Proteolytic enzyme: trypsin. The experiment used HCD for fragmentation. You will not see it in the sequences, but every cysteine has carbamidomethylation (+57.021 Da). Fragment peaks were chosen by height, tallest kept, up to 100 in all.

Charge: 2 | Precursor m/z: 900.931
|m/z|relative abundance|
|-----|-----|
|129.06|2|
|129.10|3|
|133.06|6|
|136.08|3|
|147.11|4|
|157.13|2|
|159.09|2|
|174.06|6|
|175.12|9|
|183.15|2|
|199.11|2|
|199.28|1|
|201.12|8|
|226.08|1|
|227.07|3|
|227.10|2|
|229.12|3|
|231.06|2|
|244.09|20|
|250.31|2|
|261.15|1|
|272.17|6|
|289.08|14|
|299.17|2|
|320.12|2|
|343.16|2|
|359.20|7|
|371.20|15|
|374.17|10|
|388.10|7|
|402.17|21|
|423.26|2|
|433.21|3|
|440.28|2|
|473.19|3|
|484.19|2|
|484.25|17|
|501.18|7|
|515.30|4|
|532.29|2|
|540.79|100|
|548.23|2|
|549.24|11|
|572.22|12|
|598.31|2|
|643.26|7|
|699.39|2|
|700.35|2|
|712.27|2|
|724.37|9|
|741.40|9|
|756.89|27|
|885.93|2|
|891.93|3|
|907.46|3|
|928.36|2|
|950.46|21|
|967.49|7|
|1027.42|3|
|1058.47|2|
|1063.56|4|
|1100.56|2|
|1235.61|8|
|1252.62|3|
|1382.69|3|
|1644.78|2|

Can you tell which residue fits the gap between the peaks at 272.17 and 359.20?
With a residue mass of 87.03, serine (S) matches the gap of 87.03.

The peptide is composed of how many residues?
Length: 15 residues.

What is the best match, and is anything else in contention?
1) [+42.0106]-MDLFGDLPEPERSPR - 0.99

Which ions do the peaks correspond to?
174.06: b1 | 175.12: y1 | 199.11: PE-CO internal | 201.12: DL-CO internal | 227.10: PE internal | 229.12: DL internal | 272.17: y2 | 289.08: b2 | 320.12: FGD internal | 359.20: y3 | 374.17: a3 | 402.17: b3 | 433.21: DLFG internal | 484.25: y8²⁺ | 515.30: y4 | 532.29: y9-NH3²⁺ | 540.79: y9²⁺ | 549.24: b4 | 598.31: y10²⁺ | 700.35: y12²⁺ | 724.37: y6-NH3 | 741.40: y6 | 756.89: y13²⁺ | 891.93: parent-H2O²⁺ | 950.46: y8-NH3 | 967.49: y8 | 1063.56: y9-NH3 | 1235.61: y11-NH3 | 1252.62: y11

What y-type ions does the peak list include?
y1, y2, y3, y4, y6, y8, y9, y10, y11, y12 and y13.